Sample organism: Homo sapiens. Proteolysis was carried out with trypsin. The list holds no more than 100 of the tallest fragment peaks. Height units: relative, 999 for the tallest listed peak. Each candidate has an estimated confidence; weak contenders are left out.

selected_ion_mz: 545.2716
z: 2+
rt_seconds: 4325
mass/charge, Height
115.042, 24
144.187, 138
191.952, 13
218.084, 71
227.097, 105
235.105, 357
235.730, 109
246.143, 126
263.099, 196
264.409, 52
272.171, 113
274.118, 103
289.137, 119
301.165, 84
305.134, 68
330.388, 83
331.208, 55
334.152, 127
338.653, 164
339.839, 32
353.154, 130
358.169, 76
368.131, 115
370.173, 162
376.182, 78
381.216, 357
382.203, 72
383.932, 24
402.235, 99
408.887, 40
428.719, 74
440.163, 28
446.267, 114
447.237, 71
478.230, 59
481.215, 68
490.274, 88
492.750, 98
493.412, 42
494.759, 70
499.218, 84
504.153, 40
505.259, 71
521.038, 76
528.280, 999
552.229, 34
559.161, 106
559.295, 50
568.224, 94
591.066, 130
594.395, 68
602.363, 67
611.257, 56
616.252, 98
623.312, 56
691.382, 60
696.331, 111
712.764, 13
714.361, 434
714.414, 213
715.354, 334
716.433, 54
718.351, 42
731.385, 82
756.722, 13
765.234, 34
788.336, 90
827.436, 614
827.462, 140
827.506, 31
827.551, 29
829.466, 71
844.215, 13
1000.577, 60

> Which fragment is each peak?
y4 = 528.280, y6 = 827.436, y5 = 714.361, a2 = 235.105, y3 = 381.216, b2 = 263.099, b3 = 376.182, b3-H2O = 358.169, int FLW = 447.237

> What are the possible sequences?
{"DFLWFFSK": "90%"}

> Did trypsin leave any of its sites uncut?
No.